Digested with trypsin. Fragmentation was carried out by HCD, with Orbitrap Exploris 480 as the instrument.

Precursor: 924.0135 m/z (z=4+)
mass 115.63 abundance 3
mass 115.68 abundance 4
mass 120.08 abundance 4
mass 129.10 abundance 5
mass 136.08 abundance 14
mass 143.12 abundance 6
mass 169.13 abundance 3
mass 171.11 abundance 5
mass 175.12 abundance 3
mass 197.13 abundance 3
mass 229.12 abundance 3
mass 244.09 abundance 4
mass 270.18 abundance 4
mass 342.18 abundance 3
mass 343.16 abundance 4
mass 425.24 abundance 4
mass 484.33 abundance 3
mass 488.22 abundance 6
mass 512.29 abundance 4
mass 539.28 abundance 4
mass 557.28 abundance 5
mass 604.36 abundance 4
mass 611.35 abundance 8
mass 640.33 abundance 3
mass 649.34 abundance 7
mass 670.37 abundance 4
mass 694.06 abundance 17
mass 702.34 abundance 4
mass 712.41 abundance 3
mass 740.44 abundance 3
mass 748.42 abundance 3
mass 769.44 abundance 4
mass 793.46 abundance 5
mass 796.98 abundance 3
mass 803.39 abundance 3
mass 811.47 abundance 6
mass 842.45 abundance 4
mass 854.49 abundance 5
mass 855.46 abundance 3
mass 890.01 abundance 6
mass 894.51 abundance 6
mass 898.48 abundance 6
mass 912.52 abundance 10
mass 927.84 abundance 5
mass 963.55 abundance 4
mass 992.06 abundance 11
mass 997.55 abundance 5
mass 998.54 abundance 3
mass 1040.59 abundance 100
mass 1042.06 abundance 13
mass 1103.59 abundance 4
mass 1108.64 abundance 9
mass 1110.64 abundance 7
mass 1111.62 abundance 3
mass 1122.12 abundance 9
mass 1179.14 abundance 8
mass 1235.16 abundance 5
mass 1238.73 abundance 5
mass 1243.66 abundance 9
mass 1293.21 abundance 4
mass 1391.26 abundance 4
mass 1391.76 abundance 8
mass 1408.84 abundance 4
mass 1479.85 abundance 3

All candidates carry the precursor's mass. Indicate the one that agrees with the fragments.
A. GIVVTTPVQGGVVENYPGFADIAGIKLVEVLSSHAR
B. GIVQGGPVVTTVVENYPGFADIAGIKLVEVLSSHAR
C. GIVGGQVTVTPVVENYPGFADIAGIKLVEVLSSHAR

The answer is GIVGGQVTVTPVVENYPGFADIAGIKLVEVLSSHAR, option C. Matched b and y fragment ions: 26 for A, 27 for B and 33 for C.

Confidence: high
Annotated peaks:
imm. F	120.08
imm. Y	136.08
a2	143.12
internal PV-CO	169.13
b2	171.11
y1	175.12
internal PV	197.13
internal VE	229.12
internal EN	244.09
b3	270.18
internal VGGQ	342.18
internal VEN	343.16
internal PVVE	425.24
internal PGFAD	488.22
b6	512.29
internal PVVEN	539.28
y5	557.28
b7	611.35
y6	670.37
y20^3	694.06
b8	712.41
y14^2	740.44
y21^3	748.42
y7	769.44
b9-H2O	793.46
y15^2	796.98
b9	811.47
y16^2	854.49
y17^2	890.01
b10-H2O	894.51
y8	898.48
b10	912.52
y26^3	927.84
y18^2	963.55
y19^2	992.06
y9	997.55
y20^2	1040.59
b12	1108.64
y10	1110.64
y21^2	1122.12
y22^2	1179.14
y23-NH3^2	1235.16
y11	1238.73
y23^2	1243.66
y24^2	1293.21
y26^2	1391.26
y26^2 iso1	1391.76
y13	1408.84
y14	1479.85